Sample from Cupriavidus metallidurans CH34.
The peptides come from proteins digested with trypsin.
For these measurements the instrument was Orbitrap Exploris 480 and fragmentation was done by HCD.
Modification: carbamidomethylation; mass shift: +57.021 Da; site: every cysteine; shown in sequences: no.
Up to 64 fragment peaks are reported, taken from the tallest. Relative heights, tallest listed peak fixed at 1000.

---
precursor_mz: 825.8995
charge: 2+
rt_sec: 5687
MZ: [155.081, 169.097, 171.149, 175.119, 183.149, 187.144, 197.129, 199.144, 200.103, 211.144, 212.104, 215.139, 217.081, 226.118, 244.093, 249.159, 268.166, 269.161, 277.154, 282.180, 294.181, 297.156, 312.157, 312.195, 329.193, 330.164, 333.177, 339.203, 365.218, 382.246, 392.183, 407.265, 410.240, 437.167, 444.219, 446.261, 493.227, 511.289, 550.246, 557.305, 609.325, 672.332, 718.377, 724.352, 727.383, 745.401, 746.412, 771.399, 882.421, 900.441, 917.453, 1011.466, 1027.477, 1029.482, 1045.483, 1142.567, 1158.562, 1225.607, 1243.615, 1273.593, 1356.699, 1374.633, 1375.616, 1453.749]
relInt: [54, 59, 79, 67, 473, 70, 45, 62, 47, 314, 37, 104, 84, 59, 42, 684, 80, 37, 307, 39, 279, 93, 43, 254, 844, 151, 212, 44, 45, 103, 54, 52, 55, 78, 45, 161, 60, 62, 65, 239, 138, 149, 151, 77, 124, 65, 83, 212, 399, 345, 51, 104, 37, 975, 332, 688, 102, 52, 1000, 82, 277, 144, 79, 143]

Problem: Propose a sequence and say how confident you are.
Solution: YLTDLYGTDYLGEK [high]

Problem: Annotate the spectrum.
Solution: 249.16 (a2), 277.15 (b2), 312.16 (internal LTD-H2O), 330.16 (internal LTD), 333.18 (y3), 392.18 (internal DLY), 437.17 (internal YGTD), 446.26 (y4), 493.23 (b4), 609.33 (y5), 724.35 (y6), 882.42 (y8), 1027.48 (y9-H2O), 1045.48 (y9), 1158.56 (y10), 1273.59 (y11), 1374.63 (y12)

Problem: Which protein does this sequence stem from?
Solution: Peptidase M20 dimerisation domain-containing protein (Rmet_4890, Q1LDM4), residues 405 to 418.

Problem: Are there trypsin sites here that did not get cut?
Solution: No missed cleavages.

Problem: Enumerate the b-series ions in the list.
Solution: b2 and b4.

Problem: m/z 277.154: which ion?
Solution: The m/z 277.154 peak is b2, meaning the first 2 residues (YL), charge 1+.